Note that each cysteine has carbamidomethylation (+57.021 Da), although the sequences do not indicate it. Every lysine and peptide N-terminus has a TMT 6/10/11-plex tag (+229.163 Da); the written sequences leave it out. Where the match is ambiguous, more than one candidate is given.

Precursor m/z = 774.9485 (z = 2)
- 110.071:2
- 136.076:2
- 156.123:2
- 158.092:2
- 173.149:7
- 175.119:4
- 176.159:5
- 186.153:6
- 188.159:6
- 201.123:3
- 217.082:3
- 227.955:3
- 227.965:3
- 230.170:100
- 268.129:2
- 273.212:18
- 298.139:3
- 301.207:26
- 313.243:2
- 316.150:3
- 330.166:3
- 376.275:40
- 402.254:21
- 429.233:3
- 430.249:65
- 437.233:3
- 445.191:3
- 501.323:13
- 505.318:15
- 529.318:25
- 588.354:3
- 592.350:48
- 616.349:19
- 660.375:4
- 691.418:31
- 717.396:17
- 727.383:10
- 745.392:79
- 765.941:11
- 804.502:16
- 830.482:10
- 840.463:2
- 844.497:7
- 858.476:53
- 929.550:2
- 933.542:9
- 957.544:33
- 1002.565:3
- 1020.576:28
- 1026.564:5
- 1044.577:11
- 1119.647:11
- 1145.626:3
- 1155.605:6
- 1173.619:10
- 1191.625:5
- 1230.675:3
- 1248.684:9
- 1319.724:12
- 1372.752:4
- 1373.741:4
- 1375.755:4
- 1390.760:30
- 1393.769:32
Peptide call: AEVSEIVSEK
How sure: 99%
Mods: only the fixed ones; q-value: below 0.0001; From protein: Stretchin-Mlck, isoform U (Strn-Mlck, A0A0B4KG35); Protein's organism: Drosophila melanogaster
Marked peaks:
230.170 → intact tag
745.392 → b5
430.249 → b2
858.476 → b6
592.350 → y3
376.275 → y1
957.544 → b7
691.418 → y4
1020.576 → y7
301.207 → b1
529.318 → b3
402.254 → a2
616.349 → b4
273.212 → a1
717.396 → a5
804.502 → y5
505.318 → y2
501.323 → a3
1119.647 → y8
765.941 → prec-H2O²⁺
1044.577 → b8
830.482 → a6
1173.619 → b9
727.383 → b5-H2O
933.542 → y6
1248.684 → y9
1155.605 → b9-H2O
1026.564 → b8-H2O
588.354 → a4
217.082 → int SE
1002.565 → y7-H2O
1145.626 → a9
1230.675 → y9-H2O
445.191 → int EVSE
429.233 → int VSEI
298.139 → int EVS-H2O
316.150 → int EVS
330.166 → int SEI
929.550 → a7
840.463 → b6-H2O

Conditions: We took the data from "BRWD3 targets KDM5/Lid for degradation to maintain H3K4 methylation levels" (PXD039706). Origin (species): Drosophila melanogaster. Sample conditions: material: embryos; time: 18-24 h after egg laying; extract: anti-HA immunoprecipitation; mixed conditions: BRWD3-HA IP and Oregon-R control IP, 3 replicates each. The digesting enzyme was trypsin. Setup: Orbitrap Fusion, HCD.